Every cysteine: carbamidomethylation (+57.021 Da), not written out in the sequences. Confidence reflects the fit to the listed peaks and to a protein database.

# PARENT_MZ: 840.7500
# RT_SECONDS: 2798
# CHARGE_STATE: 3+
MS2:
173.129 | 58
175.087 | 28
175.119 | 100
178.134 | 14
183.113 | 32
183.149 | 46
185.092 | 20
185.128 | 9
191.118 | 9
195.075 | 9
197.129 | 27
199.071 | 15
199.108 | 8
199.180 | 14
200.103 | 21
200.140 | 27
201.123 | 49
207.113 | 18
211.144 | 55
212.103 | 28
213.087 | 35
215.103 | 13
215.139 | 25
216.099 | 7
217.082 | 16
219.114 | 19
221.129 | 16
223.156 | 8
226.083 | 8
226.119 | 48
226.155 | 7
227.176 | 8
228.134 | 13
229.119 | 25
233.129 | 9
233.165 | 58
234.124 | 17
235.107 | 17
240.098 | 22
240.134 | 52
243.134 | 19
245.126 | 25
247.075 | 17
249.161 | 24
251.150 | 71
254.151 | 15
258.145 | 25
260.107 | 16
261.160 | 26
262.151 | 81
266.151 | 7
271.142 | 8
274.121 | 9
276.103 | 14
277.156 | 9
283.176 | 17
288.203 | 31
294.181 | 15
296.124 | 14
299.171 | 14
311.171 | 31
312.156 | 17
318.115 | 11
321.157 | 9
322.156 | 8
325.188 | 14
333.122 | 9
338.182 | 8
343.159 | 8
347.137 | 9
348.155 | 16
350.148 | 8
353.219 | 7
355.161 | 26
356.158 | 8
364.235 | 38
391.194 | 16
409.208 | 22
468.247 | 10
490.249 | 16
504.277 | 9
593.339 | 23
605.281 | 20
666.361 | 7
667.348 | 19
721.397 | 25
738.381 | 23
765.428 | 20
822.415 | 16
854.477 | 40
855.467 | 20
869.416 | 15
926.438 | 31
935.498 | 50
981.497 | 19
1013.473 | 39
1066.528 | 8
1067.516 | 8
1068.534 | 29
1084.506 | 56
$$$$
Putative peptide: IHLTQQVDMAAQVASGMAYLESR with an M+1 precursor
Match confidence: 0.85
Competing matches: IHLTQQVDMAAQ(deam)VASGMAYLESR (confidence 0.05)
A deamidated peptide is hard to tell from a heavier isotope of the unmodified one.
PTMs: none
Monoisotopic mass: 2518.2308 Da
Bond coverage: 16 of 22
Protein match: Tyrosine-protein kinase FRK (FRK, P42685)
Location: 326-348
Taxon: Homo sapiens
Precursor neutral mass: 2519.228 Da (M+1 peak)
Peak labels, taking the likeliest candidate:
ion	m/z
y(1)	175.119
y(2)	262.151
y(3)	391.194
y(4)	504.277
y(5)	667.348
y(6)	738.381
y(7)	869.416
y(8)	926.438
y(9)	1013.473
y(10)	1084.506
b(2)	251.150
b(3)	364.235
b(5)	593.339
b(6)	721.397
b(8)	935.498
b(8) 2+	468.247
b(9)	1066.528
y(2)-NH3	245.126
a(2)	223.156
int. ASG	216.099
int. VAS-H2O	240.134
int. VAS	258.145
int. GMA	260.107
int. AAQ	271.142
int. MAA	274.121
int. SGM	276.103
int. AQV	299.171
int. DMA	318.115
int. QVD	343.159
int. ASGM	347.137

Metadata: Organism of origin: Homo sapiens. Digestion enzyme: trypsin. The experiment used HCD for fragmentation.